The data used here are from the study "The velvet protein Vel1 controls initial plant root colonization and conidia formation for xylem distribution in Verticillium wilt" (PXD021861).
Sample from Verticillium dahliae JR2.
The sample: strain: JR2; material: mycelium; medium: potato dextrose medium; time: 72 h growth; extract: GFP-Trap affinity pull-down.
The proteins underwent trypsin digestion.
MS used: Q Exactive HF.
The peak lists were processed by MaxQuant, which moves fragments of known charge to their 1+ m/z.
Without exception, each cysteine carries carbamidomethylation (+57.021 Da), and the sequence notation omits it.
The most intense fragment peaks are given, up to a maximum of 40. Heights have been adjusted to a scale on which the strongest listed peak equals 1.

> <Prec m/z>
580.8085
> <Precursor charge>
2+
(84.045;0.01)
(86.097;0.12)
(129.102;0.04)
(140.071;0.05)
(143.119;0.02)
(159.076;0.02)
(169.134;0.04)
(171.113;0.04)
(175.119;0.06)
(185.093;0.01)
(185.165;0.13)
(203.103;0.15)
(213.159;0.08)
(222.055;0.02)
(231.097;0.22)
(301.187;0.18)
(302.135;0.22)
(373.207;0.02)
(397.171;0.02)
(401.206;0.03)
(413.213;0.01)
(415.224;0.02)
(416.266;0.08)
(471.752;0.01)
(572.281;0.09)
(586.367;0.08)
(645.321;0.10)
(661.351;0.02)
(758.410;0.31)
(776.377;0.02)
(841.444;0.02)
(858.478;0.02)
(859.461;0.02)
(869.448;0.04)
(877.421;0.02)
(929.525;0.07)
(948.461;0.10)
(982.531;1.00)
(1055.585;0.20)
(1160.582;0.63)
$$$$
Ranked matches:
1) VLATDGGATEVK | 0.90
Mods: none
Monoisotopic mass: 1159.6085 Da
Precursor mass error: -5.2 ppm
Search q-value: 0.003
Order not fixed by the main ion series: V1-L2, G6-K12
Explained peaks: E-H2O immonium (84.045) | L/I immonium (86.097) | y1-H2O (129.102) | a2 (185.165) | b2 (213.159) | y7 (661.351) | y8 (776.377) | y9 (877.421) | y10 (948.461)